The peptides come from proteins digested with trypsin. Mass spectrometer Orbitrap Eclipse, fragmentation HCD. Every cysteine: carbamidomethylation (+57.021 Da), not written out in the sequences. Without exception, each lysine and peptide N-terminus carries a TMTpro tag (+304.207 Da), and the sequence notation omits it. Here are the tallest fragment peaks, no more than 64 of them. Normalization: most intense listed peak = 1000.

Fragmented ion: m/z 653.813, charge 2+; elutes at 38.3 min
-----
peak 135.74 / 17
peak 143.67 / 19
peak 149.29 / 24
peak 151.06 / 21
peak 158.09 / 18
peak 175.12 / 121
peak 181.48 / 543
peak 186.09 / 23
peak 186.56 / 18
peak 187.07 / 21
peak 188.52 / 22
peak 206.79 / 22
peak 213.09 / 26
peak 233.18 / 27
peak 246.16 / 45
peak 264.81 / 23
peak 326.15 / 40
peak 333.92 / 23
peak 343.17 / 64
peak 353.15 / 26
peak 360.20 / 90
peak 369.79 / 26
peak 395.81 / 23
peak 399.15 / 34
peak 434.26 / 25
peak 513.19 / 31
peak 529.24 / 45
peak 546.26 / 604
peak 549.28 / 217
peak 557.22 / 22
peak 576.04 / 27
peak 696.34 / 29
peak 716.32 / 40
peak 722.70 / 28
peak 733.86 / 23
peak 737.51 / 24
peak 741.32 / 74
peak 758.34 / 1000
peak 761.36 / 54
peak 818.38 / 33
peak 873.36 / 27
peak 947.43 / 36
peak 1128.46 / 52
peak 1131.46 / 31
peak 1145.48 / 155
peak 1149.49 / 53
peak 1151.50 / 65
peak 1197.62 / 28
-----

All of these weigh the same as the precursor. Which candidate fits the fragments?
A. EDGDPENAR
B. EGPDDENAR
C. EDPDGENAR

C = EDPDGENAR. The number of matched b and y ions is 9 for A, 7 for B and 11 for C.

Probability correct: 0.99
Peak identities:
158.09	y1-NH3
175.12	y1
186.09	int(NA)
187.07	int(GE)
213.09	int(DP)
246.16	y2
343.17	y3-NH3
360.20	y3
399.15	int(PDGE)
434.26	b1
513.19	int(PDGEN)
529.24	y5-NH3
546.26	y5
549.28	b2
741.32	y7-NH3
758.34	y7
761.36	b4
818.38	b5
873.36	y8
947.43	b6